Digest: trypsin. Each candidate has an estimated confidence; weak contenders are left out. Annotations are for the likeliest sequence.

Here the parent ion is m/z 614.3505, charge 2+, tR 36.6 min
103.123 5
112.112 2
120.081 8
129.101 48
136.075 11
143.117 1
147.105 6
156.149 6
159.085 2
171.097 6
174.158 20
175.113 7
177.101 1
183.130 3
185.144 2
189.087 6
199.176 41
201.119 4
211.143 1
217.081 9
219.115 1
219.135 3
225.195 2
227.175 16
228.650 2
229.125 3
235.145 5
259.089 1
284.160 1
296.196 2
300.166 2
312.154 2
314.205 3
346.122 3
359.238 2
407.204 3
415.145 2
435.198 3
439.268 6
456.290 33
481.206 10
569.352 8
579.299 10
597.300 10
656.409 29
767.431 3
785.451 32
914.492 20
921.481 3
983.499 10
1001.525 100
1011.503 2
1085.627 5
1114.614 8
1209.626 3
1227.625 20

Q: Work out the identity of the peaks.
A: 189.087 int(SE-CO), 211.143 int(LP), 217.081 int(SE), 227.175 b2, 296.196 b3-H2O, 314.205 b3, 346.122 int(SEE), 359.238 y3, 439.268 y4-NH3, 456.290 y4, 656.409 y6, 785.451 y7, 914.492 y8, 1001.525 y9, 1114.614 y10

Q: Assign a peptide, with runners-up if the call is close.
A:
#1 LLSEESLPAIR (0.99)

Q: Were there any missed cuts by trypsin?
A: There are none.

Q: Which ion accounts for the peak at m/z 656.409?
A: The signal at m/z 656.409 is annotated y6: the last 6 residues (SLPAIR), charge 1+.

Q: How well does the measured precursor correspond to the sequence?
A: Calc. m/z 614.3508, error -0.5 ppm.